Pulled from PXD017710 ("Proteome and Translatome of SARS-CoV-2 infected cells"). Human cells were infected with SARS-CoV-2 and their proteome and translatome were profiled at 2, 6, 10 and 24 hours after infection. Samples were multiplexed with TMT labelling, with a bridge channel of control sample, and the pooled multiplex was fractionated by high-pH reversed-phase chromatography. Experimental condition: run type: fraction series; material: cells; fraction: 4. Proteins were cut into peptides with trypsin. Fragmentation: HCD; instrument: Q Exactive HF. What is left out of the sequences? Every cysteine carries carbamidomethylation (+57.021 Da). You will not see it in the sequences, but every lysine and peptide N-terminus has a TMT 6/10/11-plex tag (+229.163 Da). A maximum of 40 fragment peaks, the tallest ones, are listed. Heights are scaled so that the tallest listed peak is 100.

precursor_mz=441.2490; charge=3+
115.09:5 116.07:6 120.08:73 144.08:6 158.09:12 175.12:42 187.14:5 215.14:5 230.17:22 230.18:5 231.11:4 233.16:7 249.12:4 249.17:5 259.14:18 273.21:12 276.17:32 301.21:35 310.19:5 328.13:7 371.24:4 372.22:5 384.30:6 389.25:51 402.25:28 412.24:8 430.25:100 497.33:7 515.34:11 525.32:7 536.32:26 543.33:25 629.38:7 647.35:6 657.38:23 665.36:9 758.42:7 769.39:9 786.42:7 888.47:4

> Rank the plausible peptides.
AELNEFLTR [very strong, 99%]

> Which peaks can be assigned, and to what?
m/z 120.08: immonium F
m/z 158.09: y1-NH3
m/z 175.12: y1
m/z 187.14: int(LT-CO)
m/z 215.14: int(LT)
m/z 230.17: tag ion
m/z 259.14: y2-NH3
m/z 273.21: a1
m/z 276.17: y2
m/z 301.21: b1
m/z 371.24: y3-H2O
m/z 372.22: y3-NH3
m/z 389.25: y3
m/z 402.25: a2
m/z 412.24: b2-H2O
m/z 430.25: b2
m/z 515.34: a3
m/z 525.32: b3-H2O
m/z 536.32: y4
m/z 543.33: b3
m/z 629.38: a4
m/z 647.35: y5-H2O
m/z 657.38: b4
m/z 665.36: y5
m/z 758.42: a5
m/z 769.39: b5-NH3
m/z 786.42: b5

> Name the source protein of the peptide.
Small ribosomal subunit protein uS3 (RPS3, P23396), residues 19 to 27.